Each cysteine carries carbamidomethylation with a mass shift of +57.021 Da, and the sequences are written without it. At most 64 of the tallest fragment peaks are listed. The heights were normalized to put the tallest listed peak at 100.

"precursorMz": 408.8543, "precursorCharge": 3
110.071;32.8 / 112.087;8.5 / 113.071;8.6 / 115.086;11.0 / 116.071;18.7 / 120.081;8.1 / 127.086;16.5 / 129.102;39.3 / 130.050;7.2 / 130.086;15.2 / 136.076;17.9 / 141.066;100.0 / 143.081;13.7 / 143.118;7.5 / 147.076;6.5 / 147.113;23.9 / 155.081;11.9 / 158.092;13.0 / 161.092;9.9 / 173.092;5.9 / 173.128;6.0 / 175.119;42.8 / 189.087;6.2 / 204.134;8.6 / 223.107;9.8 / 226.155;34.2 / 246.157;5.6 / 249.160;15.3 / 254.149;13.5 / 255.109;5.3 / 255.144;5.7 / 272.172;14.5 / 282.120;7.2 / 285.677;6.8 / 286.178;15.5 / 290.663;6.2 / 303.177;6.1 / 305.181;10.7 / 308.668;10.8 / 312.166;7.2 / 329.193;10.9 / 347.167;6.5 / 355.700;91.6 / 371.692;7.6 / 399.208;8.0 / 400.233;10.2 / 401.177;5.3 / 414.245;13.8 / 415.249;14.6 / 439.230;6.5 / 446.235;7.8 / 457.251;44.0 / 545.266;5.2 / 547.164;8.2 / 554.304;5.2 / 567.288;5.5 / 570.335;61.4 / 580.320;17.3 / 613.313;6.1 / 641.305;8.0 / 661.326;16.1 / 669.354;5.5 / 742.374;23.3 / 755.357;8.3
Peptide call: STSGHAYTDTGK, leaning
Observed mass: 1223.541 Da
Ion assignments: 110.071 imm H | 129.102 y1-H2O+ | 130.086 y1-NH3+ | 136.076 imm Y | 147.113 y1+ | 161.092 a2+ | 189.087 b2+ | 204.134 y2+ | 305.181 y3+ | 755.357 y7+

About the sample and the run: Taxon: Bos taurus. The sample: material: rod outer segment membranes. Digestion enzyme: trypsin. Run on Orbitrap Exploris 480, fragmented with HCD.